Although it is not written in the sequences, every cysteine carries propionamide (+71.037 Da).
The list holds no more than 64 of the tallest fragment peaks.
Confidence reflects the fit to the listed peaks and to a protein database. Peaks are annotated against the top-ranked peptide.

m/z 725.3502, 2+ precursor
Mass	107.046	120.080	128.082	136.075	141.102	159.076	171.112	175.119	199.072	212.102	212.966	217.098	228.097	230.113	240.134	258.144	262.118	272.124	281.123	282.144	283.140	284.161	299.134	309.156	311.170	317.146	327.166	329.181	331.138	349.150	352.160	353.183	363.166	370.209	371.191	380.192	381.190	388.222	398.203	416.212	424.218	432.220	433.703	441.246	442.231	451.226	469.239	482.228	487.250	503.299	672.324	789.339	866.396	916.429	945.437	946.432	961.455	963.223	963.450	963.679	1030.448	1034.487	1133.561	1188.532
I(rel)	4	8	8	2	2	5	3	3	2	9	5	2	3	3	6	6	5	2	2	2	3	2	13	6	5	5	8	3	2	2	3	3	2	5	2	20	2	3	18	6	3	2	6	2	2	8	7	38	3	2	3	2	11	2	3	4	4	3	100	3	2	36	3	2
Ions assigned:
mz,ion
136.075,immonium Y
159.076,b2
171.112,VA internal
175.119,y1
212.102,b3-H2O
230.113,b3
240.134,ASV-H2O internal
258.144,ASV internal
272.124,PSS internal
282.144,PPS internal
299.134,b4-H2O
317.146,b4
329.181,ASVA internal
353.183,APPS internal
398.203,b5-H2O
416.212,b5
432.220,y3
433.703,y7++
469.239,b6-H2O
482.228,y8++
487.250,b6
866.396,y7
945.437,y8-H2O
946.432,y8-NH3
963.450,y8
1034.487,y9
1133.561,y10
Ranking:
1. ASASVAPPSSYQER, 99%
Monoisotopic mass: 1448.6896 Da
Precursor mass error: -2.6 ppm
Explained intensity: 68%
Bonds covered: 8 of 13
Measured neutral mass: 1448.686 Da

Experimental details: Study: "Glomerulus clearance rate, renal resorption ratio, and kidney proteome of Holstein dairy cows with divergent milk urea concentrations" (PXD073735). Organism: Bos taurus. Sample conditions: strain: German Holstein; material: kidney cortex and medulla; medium: total mixed ration, 15% crude protein. Protein digestion was performed with trypsin. Acquisition was done on Q Exactive HF.